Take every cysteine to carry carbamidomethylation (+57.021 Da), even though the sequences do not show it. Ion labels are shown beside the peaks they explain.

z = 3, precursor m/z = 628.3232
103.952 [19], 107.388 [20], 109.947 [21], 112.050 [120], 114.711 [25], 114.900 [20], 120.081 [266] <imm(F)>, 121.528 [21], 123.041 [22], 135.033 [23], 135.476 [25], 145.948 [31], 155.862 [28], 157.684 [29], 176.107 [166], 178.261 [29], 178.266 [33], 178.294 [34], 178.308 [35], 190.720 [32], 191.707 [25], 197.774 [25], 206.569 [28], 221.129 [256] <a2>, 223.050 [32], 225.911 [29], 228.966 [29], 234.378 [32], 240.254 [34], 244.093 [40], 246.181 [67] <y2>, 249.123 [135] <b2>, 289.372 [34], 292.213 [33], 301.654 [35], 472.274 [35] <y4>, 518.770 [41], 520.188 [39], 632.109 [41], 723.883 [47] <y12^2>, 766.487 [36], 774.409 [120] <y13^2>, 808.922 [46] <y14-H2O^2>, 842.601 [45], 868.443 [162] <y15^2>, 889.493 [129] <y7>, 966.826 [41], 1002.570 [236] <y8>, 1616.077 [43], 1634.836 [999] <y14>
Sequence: FTSTDTDIIFNRPEVK
Chance of being right: 99%
Other candidates: none close
Modifications: none
Calculated mass: 1881.9472 Da
Error: +0.3 ppm
Explained intensity: 64%
Backbone bonds with an ion: 8 of 15
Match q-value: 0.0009
Species: Exaiptasia diaphana
Order taken from the database: D5-I8, F10-R12, P13-E14, V15-K16

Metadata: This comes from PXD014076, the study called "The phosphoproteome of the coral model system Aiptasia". The sample was taken from Exaiptasia diaphana. Phosphoproteomics of the sea anemone Aiptasia comparing aposymbiotic (symbiont-free) and symbiotic anemones. Sample conditions: material: whole anemones; extract: TiO2 phosphopeptide enrichment after high pH fractionation. Protease for the digest: trypsin. These are deconvoluted peaks, so an ion of higher charge, the precursor included, can appear at its 1+ m/z.